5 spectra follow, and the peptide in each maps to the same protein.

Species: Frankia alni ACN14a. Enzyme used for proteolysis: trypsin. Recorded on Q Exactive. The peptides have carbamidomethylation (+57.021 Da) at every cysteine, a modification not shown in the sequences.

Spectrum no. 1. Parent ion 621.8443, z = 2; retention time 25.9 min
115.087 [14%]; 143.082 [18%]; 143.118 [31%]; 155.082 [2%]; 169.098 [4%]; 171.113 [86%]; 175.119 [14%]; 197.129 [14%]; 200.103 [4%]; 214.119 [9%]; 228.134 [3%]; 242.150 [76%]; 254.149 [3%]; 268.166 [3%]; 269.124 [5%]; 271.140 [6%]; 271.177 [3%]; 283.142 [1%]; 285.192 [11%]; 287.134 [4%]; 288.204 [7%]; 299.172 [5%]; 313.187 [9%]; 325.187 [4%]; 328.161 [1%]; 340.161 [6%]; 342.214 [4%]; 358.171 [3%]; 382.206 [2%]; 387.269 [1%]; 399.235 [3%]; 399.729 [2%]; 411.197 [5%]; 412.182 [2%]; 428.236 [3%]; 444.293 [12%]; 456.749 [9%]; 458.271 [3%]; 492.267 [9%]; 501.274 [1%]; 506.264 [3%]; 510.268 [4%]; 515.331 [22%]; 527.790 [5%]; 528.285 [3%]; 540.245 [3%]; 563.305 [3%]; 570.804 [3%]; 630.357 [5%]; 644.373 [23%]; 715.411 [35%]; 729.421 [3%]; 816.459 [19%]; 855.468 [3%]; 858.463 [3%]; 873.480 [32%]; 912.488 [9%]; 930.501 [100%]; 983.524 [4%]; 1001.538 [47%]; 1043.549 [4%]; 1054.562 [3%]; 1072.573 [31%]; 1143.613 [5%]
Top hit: VAAAGGTAEAGVIR [confident, 99%]
Annotation: 115.087 = internal AA-CO, 143.082 = internal AA, 143.118 = a2, 171.113 = b2, 175.119 = y1, 200.103 = internal AAG, 214.119 = internal AAA, 228.134 = internal AGV, 242.150 = b3, 271.140 = internal AAAG, 271.177 = y2-NH3, 285.192 = a4, 287.134 = internal AGGT, 288.204 = y2, 313.187 = b4, 387.269 = y3, 399.729 = y8-H2O++, 428.236 = y9-H2O++, 444.293 = y4, 456.749 = y10-H2O++, 492.267 = y11-H2O++, 501.274 = y11++, 510.268 = b7-H2O, 515.331 = y5, 527.790 = y12-H2O++, 563.305 = y13-H2O++, 644.373 = y6, 715.411 = y7, 816.459 = y8, 855.468 = y9-H2O, 873.480 = y9, 912.488 = y10-H2O, 930.501 = y10, 983.524 = y11-H2O, 1001.538 = y11, 1054.562 = y12-H2O, 1072.573 = y12, 1143.613 = y13

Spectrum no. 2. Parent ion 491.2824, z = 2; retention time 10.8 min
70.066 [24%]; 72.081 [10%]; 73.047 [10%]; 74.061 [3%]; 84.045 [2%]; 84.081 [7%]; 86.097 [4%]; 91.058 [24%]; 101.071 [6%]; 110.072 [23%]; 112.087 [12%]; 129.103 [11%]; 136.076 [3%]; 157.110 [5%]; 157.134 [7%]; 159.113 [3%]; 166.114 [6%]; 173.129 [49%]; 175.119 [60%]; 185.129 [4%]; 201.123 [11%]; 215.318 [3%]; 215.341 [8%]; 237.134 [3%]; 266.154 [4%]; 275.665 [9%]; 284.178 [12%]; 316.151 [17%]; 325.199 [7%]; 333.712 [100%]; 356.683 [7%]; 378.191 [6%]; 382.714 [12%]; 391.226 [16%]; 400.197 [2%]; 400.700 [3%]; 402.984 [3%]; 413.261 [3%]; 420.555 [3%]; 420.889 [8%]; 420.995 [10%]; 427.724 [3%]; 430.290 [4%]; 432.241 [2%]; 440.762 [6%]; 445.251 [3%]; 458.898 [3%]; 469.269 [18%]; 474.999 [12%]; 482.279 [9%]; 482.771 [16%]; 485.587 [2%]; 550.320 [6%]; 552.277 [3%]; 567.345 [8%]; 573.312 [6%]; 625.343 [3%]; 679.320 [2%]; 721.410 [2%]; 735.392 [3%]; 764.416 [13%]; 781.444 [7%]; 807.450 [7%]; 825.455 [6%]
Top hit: TVDVHVRR [confident, 99%]
Annotation: 72.081 = immonium V, 74.061 = a1, 110.072 = immonium H, 112.087 = immonium R-NH3, 157.110 = y1-H2O, 173.129 = a2, 175.119 = y1, 201.123 = b2, 237.134 = internal VH, 275.665 = y4-NH3++, 284.178 = y4++, 316.151 = b3, 325.199 = y5-NH3++, 333.712 = y5++, 382.714 = y6-NH3++, 391.226 = y6++, 413.261 = y3-NH3, 430.290 = y3, 432.241 = y7-NH3++, 440.762 = y7++, 482.279 = precursor-H2O++, 482.771 = precursor-NH3++, 550.320 = y4-NH3, 552.277 = b5, 567.345 = y4, 764.416 = y6-NH3, 781.444 = y6, 807.450 = b7

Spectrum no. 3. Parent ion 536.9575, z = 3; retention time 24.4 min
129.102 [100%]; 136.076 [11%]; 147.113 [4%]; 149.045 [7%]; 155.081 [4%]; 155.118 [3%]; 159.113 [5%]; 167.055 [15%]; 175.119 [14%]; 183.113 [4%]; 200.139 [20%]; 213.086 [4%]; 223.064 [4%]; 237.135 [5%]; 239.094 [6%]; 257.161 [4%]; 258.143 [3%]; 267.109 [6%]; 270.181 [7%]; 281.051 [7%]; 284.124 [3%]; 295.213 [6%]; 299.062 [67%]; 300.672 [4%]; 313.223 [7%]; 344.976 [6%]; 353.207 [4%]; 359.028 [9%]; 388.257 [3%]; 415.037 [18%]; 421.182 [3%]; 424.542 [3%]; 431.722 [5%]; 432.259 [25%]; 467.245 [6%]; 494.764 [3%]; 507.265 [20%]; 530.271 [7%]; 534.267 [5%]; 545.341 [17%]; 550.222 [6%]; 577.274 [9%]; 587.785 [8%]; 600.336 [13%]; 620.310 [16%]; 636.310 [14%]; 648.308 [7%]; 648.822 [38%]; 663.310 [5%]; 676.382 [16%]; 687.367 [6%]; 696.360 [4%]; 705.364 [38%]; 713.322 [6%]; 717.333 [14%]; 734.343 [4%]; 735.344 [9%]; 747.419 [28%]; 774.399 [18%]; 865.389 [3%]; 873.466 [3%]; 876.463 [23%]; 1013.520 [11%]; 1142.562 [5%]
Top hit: AKLGPEHEAMIGTVR [confident, 99%]
Annotation: 155.081 = internal GP, 175.119 = y1, 183.113 = b2-NH3, 200.139 = b2, 257.161 = y2-NH3, 258.143 = internal GTV, 267.109 = internal EH, 284.124 = internal GPE, 295.213 = b3-H2O, 313.223 = b3, 421.182 = internal GPEH, 431.722 = b8++, 432.259 = y4, 467.245 = b9++, 507.265 = y9++, 545.341 = y5, 620.310 = y11++, 648.822 = y12++, 676.382 = y6, 696.360 = y13-H2O++, 705.364 = y13++, 747.419 = y7, 876.463 = y8, 1013.520 = y9, 1142.562 = y10
Probably co-isolated: VHGPDAASVSSPDLQK [z=3] - 147.113 = y1, 237.135 = b2, 388.257 = y3, 577.274 = b6, 600.336 = y5, 648.308 = b7, 687.367 = y6, 735.344 = b8, 774.399 = y7, 873.466 = y8

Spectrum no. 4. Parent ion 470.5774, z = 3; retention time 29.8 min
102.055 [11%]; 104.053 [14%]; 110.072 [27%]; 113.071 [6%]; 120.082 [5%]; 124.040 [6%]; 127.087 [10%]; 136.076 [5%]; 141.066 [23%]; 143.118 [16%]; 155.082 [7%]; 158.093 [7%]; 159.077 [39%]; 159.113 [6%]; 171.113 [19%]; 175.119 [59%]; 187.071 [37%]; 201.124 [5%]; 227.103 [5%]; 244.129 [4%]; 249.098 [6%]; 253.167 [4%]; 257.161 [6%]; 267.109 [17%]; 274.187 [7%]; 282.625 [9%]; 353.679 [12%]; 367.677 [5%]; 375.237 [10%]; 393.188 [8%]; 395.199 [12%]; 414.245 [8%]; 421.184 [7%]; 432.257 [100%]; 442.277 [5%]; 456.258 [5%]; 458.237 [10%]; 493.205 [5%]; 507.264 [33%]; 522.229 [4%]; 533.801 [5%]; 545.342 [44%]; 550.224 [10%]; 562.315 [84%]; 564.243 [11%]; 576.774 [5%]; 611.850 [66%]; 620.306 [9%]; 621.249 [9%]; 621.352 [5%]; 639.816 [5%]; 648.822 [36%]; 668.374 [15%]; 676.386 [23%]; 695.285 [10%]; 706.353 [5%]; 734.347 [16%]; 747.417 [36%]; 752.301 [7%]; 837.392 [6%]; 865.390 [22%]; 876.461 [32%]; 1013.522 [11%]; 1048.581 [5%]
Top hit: LGPEHEAMIGTVR [confident, 99%]
Annotation: 102.055 = immonium E, 104.053 = immonium M, 110.072 = immonium H, 127.087 = internal GP-CO, 141.066 = internal GT-H2O, 143.118 = a2, 155.082 = internal GP, 158.093 = y1-NH3, 159.077 = internal GT, 171.113 = b2, 175.119 = y1, 201.124 = internal TV, 227.103 = internal PE, 249.098 = internal EH-H2O, 257.161 = y2-NH3, 267.109 = internal EH, 274.187 = y2, 367.677 = b7++, 375.237 = y3, 414.245 = y4-H2O, 421.184 = internal GPEH, 432.257 = y4, 493.205 = internal PEHE, 507.264 = y9++, 545.342 = y5, 564.243 = internal PEHEA, 620.306 = y11++, 639.816 = y12-H2O++, 648.822 = y12++, 676.386 = y6, 695.285 = internal PEHEAM, 706.353 = a7, 734.347 = b7, 747.417 = y7, 837.392 = a8, 865.390 = b8, 876.461 = y8, 1013.522 = y9

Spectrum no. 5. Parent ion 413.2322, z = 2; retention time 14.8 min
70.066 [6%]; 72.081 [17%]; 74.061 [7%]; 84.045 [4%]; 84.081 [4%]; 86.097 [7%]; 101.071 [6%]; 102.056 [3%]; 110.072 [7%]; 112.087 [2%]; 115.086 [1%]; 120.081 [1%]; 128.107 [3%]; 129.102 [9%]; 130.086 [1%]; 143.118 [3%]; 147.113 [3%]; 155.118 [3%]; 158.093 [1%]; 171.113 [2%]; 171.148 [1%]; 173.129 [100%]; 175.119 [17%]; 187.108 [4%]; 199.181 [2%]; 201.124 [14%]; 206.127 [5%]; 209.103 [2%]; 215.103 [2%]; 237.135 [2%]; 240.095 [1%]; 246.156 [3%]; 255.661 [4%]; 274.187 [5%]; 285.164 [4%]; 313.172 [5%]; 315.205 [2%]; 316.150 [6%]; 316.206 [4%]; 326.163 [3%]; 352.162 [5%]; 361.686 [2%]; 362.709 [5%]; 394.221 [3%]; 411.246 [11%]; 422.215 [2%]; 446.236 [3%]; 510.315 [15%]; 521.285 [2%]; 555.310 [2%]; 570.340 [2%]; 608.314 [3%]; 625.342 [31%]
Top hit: TVDVHVR [confident, 99%]
Annotation: 72.081 = immonium V, 74.061 = a1, 110.072 = immonium H, 112.087 = immonium R-NH3, 158.093 = y1-NH3, 173.129 = a2, 175.119 = y1, 187.108 = internal VD-CO, 201.124 = b2, 215.103 = internal VD, 237.135 = internal VH, 255.661 = y4++, 274.187 = y2, 313.172 = y5++, 316.150 = b3, 352.162 = internal DVH, 362.709 = y6++, 394.221 = y3-NH3, 411.246 = y3, 510.315 = y4, 608.314 = y5-NH3, 625.342 = y5

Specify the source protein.
Transcriptional regulatory protein glnR (FRAAL0936, Q0RS63).

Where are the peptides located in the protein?
VAAAGGTAEAGVIR (111-124), TVDVHVR (185-191), TVDVHVRR (185-192), AKLGPEHEAMIGTVR (195-209), LGPEHEAMIGTVR (197-209).

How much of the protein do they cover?
Residue count: 37 covered of 245 total (15%).